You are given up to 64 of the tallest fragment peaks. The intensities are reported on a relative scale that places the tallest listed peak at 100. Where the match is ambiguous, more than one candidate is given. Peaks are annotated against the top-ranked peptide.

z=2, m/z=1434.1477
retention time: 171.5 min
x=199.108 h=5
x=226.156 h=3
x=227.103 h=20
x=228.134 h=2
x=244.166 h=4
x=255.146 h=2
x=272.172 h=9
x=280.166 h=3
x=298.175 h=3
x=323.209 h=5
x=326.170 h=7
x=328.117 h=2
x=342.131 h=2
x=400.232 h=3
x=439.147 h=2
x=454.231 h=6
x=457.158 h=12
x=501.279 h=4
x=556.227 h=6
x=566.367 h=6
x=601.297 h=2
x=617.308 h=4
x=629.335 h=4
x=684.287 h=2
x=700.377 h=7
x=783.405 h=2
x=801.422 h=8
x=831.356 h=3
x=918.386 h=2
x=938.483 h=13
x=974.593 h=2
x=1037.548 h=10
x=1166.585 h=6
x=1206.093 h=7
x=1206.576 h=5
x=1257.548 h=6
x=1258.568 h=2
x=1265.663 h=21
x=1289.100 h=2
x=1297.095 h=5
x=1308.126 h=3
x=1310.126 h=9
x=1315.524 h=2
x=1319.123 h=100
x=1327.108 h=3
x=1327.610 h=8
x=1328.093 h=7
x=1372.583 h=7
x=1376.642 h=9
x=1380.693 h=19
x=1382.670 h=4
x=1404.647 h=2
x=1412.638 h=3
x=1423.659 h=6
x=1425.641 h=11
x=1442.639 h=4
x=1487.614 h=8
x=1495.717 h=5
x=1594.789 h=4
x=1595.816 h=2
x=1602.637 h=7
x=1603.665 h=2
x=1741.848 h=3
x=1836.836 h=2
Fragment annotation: none
Candidate peptides: not identified

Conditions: Proteins were proteolysed with trypsin. The instrument in this experiment was Q Exactive HF; ions were fragmented by HCD.